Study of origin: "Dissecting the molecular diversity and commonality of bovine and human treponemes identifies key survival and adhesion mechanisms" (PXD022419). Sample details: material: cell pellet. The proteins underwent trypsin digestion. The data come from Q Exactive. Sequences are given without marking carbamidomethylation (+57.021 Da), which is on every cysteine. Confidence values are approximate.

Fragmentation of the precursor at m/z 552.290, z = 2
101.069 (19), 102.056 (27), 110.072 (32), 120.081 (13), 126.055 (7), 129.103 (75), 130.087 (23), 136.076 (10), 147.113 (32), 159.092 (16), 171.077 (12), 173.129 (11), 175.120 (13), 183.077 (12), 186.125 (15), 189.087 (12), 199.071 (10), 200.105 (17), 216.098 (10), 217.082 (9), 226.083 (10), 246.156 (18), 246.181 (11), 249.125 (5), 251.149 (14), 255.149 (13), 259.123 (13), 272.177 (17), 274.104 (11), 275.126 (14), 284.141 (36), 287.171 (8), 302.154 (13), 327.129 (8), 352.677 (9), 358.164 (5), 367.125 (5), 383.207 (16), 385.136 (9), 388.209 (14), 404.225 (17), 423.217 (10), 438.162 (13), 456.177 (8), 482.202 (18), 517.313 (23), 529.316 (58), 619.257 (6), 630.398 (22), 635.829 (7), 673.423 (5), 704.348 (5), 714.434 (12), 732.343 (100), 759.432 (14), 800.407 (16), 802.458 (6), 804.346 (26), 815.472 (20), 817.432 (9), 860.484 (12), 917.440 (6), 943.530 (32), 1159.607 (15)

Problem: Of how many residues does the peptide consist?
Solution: 9 residues long.

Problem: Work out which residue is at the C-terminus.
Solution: Residue: arginine (R).

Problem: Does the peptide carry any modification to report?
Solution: No, none.

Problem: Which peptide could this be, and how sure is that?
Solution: ENTELLTQR (confident, 99%)

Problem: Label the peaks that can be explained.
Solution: 175.120 y1; 404.225 y3; 517.313 y4; 630.398 y5; 759.432 y6; 860.484 y7; 226.083 b2-H2O; 327.129 b3-H2O; 456.177 b4-H2O; 102.056 a1; 216.098 a2
Looks chimeric with: IHHTNEIAQSEGATGKPWVK (4+), giving 147.113 y1; 246.181 y2; 251.149 b2; 388.209 b3; 529.316 y4; 714.434 y6; 732.343 b6; 1159.607 y11